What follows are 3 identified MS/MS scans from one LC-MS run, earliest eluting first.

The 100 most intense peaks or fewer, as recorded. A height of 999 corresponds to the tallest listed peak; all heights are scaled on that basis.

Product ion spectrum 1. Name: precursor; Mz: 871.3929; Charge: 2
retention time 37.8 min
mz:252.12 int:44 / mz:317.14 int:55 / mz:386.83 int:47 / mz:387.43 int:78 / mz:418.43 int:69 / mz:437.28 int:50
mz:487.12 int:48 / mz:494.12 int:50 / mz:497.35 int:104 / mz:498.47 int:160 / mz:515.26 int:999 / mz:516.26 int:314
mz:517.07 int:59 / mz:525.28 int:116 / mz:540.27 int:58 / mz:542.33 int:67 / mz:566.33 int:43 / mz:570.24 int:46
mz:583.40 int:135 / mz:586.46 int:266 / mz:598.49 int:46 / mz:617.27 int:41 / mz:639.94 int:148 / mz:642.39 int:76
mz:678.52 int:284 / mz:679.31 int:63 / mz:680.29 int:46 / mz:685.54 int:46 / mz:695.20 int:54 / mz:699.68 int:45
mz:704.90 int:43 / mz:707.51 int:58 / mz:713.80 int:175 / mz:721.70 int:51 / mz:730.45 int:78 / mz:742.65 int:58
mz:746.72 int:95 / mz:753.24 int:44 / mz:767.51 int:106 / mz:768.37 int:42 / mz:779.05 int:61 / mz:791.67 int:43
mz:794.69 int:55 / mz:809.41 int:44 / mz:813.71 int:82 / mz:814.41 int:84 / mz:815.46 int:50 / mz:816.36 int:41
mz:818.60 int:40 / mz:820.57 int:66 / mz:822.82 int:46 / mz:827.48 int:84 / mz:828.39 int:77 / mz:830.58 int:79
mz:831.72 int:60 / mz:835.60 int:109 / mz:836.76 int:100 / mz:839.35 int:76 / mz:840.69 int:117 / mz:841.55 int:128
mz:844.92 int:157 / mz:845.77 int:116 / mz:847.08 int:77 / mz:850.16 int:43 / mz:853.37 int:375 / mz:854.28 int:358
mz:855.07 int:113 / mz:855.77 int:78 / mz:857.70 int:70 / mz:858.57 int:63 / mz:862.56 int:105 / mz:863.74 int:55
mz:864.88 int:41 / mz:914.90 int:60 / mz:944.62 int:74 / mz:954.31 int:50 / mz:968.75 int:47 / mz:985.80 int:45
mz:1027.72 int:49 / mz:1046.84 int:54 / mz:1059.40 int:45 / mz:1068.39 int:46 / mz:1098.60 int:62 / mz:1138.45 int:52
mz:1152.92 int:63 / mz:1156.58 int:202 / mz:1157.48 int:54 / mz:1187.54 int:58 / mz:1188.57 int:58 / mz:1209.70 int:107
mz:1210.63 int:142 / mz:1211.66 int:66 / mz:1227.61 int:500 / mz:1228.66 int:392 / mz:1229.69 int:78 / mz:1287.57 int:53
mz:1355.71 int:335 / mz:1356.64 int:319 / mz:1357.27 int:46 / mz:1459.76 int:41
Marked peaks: y4 (418.43) | y5 (515.26) | y6 (586.46) | y8 (814.41) | y11 (1187.54) | y13 (1355.71) | y13++ (678.52) | y14++ (713.80) | b11 (1156.58) | b12 (1227.61) | y5-H2O (497.35) | b11-H2O (1138.45) | b12-H2O (1209.70) | a7 (642.39) | parent-H2O++ (862.56) | y5 iso1 (516.26) | y8 iso1 (815.46) | b11 iso1 (1157.48) | b12 iso1 (1228.66) | y13 iso1 (1356.64)
Best hit: AEDAPADEEDLAPPSSK [near certain, 99%]
Modifications: none; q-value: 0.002; Residues whose order the peaks leave open: A1-D3, P5-A6, D7-E9, D10-L11, P14-K17

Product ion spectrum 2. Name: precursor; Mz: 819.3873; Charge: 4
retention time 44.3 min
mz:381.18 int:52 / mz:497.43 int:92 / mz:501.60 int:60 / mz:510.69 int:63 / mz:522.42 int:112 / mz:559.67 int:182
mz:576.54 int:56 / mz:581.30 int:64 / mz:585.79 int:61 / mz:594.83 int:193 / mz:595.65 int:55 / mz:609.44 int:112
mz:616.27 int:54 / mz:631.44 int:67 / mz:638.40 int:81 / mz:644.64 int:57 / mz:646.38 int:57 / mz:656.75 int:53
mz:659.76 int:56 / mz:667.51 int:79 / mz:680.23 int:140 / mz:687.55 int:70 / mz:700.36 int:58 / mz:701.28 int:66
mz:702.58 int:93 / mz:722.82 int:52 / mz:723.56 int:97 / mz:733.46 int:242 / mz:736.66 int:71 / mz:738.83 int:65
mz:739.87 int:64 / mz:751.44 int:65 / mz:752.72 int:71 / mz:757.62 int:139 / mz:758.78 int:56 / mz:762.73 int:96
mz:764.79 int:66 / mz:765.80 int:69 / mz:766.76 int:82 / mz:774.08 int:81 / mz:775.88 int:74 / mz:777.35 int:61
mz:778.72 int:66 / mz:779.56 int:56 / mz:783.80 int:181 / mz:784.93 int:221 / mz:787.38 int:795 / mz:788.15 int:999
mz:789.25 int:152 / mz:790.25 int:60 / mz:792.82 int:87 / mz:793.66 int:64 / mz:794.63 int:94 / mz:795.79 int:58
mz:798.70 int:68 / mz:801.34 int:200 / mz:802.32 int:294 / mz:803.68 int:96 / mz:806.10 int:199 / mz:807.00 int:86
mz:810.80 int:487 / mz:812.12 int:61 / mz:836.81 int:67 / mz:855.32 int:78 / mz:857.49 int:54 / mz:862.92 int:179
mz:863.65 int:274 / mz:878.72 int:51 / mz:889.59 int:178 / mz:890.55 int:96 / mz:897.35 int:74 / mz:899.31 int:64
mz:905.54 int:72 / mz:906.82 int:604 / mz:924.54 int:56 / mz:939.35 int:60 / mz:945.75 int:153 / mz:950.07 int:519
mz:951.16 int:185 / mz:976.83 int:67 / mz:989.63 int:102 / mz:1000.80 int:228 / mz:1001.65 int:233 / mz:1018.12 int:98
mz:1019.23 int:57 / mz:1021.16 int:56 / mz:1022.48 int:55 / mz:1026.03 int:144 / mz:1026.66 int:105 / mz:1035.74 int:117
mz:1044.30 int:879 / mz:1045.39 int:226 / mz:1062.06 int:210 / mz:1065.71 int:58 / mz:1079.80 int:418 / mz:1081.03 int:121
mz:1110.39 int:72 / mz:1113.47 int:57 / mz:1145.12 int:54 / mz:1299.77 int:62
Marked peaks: y4 (497.43) | y15++ (733.46) | y18++ (862.92) | y19++ (906.82) | y20++ (950.07) | y21++ (1000.80) | y22++ (1044.30) | y23++ (1079.80) | y25+++ (801.34) | y28+++ (889.59) | y30+++ (945.75) | b6 (609.44) | b10 (989.63) | b12++ (594.83) | b13++ (638.40) | b19++ (905.54) | b22++ (1021.16)
Best hit: SPQKPAPPADQASTSSASTSGSGSGSSSM[Oxidation]QPPKR [very likely, 90%]
Modifications: oxidation on M29; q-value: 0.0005; Residues whose order the peaks leave open: S1-K4, P5-A6, P7-A9, A17-T19, S20-S22, G23-Q30, P31-R34

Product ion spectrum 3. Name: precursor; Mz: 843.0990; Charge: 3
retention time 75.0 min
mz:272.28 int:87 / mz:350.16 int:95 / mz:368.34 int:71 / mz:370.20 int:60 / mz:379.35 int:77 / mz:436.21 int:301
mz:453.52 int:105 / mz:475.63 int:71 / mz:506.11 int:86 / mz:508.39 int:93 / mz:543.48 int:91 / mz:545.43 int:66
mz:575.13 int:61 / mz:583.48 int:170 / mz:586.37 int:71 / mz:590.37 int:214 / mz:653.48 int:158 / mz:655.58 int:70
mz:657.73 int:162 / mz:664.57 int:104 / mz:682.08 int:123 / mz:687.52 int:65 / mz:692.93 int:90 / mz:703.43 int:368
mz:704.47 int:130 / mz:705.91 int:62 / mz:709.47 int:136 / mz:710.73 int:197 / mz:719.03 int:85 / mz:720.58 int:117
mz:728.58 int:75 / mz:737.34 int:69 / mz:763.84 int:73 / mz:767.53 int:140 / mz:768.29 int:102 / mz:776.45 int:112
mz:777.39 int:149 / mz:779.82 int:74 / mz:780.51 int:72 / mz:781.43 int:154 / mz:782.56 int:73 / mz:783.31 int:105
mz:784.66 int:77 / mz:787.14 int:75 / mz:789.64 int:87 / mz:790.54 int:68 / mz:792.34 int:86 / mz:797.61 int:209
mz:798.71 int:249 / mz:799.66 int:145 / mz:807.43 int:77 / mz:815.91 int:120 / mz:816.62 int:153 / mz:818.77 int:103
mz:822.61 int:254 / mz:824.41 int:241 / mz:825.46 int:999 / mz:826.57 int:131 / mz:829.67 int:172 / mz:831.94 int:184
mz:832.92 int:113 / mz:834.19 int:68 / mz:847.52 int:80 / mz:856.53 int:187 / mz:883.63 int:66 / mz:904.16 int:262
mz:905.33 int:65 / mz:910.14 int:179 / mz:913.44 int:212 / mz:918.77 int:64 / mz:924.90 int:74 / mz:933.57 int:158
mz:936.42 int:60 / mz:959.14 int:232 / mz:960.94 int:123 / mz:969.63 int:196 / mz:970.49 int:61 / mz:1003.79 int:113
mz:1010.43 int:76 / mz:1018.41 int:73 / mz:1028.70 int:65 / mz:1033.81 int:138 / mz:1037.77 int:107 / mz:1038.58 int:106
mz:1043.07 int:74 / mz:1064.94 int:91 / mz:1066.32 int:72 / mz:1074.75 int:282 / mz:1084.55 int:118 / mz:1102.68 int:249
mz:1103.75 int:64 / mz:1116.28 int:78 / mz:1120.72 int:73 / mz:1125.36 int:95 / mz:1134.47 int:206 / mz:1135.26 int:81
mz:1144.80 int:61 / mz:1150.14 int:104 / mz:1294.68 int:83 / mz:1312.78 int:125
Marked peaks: y5 (590.37) | y6 (703.43) | y7 (816.62) | y10 (1102.68) | y12++ (682.08) | y17++ (910.14) | b6 (709.47) | b7 (822.61) | b8 (936.42) | b11++ (583.48) | b12 (1312.78) | b16++ (856.53) | b18++ (969.63) | b21++ (1134.47) | y9-NH3 (1028.70) | b16-H2O++ (847.52) | b17-H2O++ (904.16) | b20-H2O++ (1074.75) | b21-H2O++ (1125.36) | y6 iso1 (704.47) | y10 iso1 (1103.75)
Best hit: YAM[Oxidation]LDVLNTGAM[Oxidation]IGQTLIDLTNK [near certain, 99%]
Modifications: oxidation on M3 and oxidation on M12; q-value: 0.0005; Residues whose order the peaks leave open: Y1-V6, T9-A11, G14-T16, D19-T21, N22-K23

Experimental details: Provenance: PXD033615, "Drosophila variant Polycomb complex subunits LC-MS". Taxonomy: Drosophila melanogaster. Recorded for this sample: material: embryo nuclear extract; time: 12 to 24 h embryos; treatment: bait Ez and Jarid2 (split-tag); genotype: split-tag transgenic line; method: split-tag affinity purification. Proteins were subjected to digestion with trypsin. Fragmentation by CID. MS2 resolution: low (0.5 m/z tolerance).